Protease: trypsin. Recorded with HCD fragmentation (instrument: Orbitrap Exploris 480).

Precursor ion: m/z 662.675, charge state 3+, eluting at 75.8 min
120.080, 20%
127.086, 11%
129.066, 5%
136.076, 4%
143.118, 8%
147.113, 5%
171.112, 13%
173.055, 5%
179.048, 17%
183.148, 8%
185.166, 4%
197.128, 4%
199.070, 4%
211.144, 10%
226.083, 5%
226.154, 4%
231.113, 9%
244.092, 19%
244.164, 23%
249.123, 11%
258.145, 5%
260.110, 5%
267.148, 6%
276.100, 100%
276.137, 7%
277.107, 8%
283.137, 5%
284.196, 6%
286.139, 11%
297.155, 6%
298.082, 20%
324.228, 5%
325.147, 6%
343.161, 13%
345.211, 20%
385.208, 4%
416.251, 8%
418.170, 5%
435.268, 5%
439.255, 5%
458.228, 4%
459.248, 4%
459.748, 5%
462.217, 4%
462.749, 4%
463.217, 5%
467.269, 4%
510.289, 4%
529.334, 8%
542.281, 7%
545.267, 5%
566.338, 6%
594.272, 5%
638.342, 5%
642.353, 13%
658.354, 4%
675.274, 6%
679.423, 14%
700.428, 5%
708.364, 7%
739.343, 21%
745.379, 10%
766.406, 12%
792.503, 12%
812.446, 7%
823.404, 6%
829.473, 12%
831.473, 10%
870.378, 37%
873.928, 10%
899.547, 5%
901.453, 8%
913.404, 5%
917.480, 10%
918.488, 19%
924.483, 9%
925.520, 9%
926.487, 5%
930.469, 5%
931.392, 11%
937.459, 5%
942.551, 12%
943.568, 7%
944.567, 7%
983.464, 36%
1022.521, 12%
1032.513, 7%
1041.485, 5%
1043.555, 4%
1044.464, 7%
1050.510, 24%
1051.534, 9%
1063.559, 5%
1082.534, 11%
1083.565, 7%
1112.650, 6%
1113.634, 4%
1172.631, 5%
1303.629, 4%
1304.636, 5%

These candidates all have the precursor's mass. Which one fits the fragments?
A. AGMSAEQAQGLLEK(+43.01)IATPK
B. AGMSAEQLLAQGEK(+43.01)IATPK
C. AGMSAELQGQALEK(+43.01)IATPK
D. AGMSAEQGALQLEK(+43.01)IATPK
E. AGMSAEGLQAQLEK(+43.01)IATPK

Pick A, AGMSAEQAQGLLEK(+43.01)IATPK.

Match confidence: 90%
Fragment ions: b2+ (129.066), y1+ (147.113), y2-H2O+ (226.154), y2+ (244.164), b3+ (260.110), y3+ (345.211), y4+ (416.251), b5+ (418.170), y5+ (529.334), b7+ (675.274), y6+ (700.428), y7-NH3+ (812.446), y7+ (829.473), y8-NH3+ (925.520), b10+ (931.392), y8+ (942.551), b11+ (1044.464), y10+ (1112.650)